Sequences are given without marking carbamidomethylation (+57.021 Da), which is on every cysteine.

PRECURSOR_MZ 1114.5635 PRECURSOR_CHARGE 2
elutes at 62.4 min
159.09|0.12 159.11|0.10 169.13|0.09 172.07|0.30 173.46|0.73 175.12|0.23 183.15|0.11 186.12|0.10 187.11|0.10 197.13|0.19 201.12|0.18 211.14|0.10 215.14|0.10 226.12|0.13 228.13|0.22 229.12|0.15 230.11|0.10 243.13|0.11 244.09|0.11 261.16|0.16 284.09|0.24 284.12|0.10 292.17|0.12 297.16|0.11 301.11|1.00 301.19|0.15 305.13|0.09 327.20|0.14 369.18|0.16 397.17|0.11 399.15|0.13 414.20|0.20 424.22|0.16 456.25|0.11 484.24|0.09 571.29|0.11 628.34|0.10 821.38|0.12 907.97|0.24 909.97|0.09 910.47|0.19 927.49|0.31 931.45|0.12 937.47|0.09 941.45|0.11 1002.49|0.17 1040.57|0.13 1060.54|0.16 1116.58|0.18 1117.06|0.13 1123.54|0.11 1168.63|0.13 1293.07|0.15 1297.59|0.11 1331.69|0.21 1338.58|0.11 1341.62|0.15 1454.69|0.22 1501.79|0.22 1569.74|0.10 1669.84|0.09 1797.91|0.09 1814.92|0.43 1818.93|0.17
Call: GNELPTDGLYQLGSHASEIVK (good, 90%)
Modifications: none
Formula: C97H154N26O34
Theoretical neutral mass: 2227.1121 Da
Precursor mass error: +0.2 ppm
Explained intensity: 35%
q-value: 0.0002
Residues the ladder does not order: G1-N2, P5-D7, G8-L9, G13-K21
Marked peaks: 172.07 = b2 | 284.09 = b3-NH3 | 301.11 = b3 | 397.17 = b4-NH3 | 414.20 = b4 | 484.24 = PTDGL internal | 907.97 = y17^2 | 927.49 = y9 | 1040.57 = y10 | 1168.63 = y11 | 1331.69 = y12 | 1341.62 = b13-NH3 | 1501.79 = y14 | 1797.91 = y17-NH3 | 1814.92 = y17

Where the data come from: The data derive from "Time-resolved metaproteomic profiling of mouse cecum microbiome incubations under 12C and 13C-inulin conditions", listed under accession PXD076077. Mouse cecal microbial communities were incubated anaerobically in diluted medium with inulin, either unlabeled or uniformly 13C-labeled, to trace substrate assimilation into proteins by proteomic stable isotope probing. Samples were taken over a 24-hour time course (0–24 h) with biological replicates and analysed by label-free metaproteomics. Cecal microbial cells incubated anaerobically at 37 °C in 10-fold diluted Gifu medium with 4 g/l inulin or U-13C-inulin; proteins trypsin-digested; label-free DDA LC-MS/MS on Orbitrap Fusion. The sample was digested using trypsin. Tandem mass spectra were obtained on Orbitrap Fusion by means of HCD fragmentation.